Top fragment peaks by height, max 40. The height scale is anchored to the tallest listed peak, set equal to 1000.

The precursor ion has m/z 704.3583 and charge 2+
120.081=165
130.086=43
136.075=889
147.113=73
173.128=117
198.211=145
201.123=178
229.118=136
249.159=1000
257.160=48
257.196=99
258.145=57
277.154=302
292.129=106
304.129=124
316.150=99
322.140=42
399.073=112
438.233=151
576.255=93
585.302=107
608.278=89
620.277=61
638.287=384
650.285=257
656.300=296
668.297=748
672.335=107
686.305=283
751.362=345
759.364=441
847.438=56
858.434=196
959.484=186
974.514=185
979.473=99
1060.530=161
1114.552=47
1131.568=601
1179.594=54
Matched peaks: 147.11 (y1), 438.23 (y3), 585.30 (y4), 672.34 (y5), 759.36 (y6), 858.43 (y7), 959.48 (y8), 1060.53 (y9), 1131.57 (y10), 277.15 (b2), 130.09 (y1-NH3), 257.16 (y2-H2O), 258.15 (y2-NH3), 249.16 (a2), 173.13 (internal TV-CO), 201.12 (internal TV), 292.13 (internal YQ), 304.13 (internal SSF-H2O), 322.14 (internal SSF), 120.08 (immonium F), 136.08 (immonium Y)
Possible identities:
  YIATTVSSFYQK | 99%
Mods: none
Formula: C66H98N14O20
Share of listed intensity explained: 59%
Backbone bonds with an ion: 9 of 11
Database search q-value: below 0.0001
Neutral mass: 1406.702 Da

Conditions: This one is from Schistosoma mansoni. The sample: material: esophageal fragment of adult worm; time: adult, 45 days after mouse infection. The peptides come from proteins digested with trypsin. Spectra were acquired on Q Exactive HF.